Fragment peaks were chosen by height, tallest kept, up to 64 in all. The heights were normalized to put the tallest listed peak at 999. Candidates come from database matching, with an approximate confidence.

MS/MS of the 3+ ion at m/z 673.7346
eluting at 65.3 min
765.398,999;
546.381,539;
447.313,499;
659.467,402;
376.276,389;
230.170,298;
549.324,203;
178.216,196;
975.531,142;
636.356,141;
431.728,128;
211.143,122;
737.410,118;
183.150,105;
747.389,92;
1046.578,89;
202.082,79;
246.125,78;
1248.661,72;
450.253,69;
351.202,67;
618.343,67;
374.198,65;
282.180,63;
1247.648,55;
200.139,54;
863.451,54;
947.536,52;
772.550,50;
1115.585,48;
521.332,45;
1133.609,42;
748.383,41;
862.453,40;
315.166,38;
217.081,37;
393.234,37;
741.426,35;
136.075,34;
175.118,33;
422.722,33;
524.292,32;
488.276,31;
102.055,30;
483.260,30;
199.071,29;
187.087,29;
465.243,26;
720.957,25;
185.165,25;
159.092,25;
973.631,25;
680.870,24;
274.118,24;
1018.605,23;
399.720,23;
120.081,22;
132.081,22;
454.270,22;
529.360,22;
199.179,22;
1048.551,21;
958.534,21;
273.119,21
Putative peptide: (tmt)-YGVSEPLASNIIVAK(tmt)
Confidence: high, 99%
PTMs: a TMT 6/10/11-plex tag on the N-terminus and a TMT 6/10/11-plex tag on K15
Chemical formula: C87[13C]8H157N19[15N]2O26
Intensity explained: 79%
Backbone bonds with an ion: 14 of 14
From protein: Titin (Ttn, A2ASS6)
Position in protein: 29526-29540
Species: Mus musculus
Neutral mass: 2018.182 Da
Labelled peaks: 376.276 is y1; 447.313 is y2; 546.381 is y3; 659.467 is y4; 772.550 is y5; 973.631 is y7; 393.234 is b1; 450.253 is b2; 549.324 is b3; 636.356 is b4; 765.398 is b5; 862.453 is b6; 975.531 is b7; 1046.578 is b8; 1133.609 is b9; 1247.648 is b10; 529.360 is y3-17; 618.343 is b4-18; 747.389 is b5-18; 1115.585 is b9-18; 521.332 is a3; 947.536 is a7; 183.150 is internal PL-28; 199.071 is internal SE-18; 202.082 is internal SN; 211.143 is internal PL; 217.081 is internal SE; 273.119 is internal ASN; 282.180 is internal PLA; 315.166 is internal SNI; 483.260 is internal PLASN; 102.055 is imm. E; 136.075 is imm. Y; 230.170 is cleaved tag; 1248.661 is b10 M+1

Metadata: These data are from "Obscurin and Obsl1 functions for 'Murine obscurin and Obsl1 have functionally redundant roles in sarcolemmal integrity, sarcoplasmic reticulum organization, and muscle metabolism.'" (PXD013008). Species of origin: Mus musculus. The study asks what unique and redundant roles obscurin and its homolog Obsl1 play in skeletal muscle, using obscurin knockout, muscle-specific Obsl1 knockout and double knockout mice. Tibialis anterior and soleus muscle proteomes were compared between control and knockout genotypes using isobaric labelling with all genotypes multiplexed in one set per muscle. Recorded for this sample: run type: fraction series; material: tibialis anterior muscle. Cleavage enzyme: trypsin. The instrument in this experiment was LTQ Orbitrap Elite; ions were fragmented by HCD.